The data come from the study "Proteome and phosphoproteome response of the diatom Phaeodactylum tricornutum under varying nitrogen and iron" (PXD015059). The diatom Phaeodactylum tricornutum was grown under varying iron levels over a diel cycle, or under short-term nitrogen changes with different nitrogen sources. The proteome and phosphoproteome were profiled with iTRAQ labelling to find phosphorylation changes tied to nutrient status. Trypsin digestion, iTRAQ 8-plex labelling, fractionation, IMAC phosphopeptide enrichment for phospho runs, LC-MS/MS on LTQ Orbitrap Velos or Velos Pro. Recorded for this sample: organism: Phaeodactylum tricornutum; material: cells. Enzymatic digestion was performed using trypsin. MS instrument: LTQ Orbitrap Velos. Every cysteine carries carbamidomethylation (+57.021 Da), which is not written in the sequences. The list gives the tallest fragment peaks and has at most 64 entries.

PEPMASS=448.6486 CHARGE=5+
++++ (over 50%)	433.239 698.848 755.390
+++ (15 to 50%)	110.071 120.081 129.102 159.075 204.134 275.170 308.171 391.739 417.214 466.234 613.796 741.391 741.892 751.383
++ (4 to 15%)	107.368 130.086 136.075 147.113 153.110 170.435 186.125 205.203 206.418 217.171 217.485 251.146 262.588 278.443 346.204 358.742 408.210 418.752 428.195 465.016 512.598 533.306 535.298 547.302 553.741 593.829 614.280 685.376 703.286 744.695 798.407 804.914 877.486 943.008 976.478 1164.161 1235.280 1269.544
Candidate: VAHILLTHGHSDDLVVVSAAGK
Conf.: fairly confident
Alternatives: none close
PTMs: none; Molecular formula: C99H163N29O30; Matched intensity: 50%; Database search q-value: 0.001; Residues whose order the peaks leave open: V1-H3, I4-D13
Interpreted peaks:
m/z 110.071: Imm-H
m/z 129.102: y1-H2O
m/z 130.086: y1-NH3
m/z 147.113: y1
m/z 159.075: int. SA
m/z 204.134: y2
m/z 275.170: y3
m/z 308.171: b3
m/z 346.204: y4
m/z 433.239: y5
m/z 466.234: b13 3+
m/z 698.848: b13 2+
m/z 755.390: b14 2+
m/z 804.914: b15 2+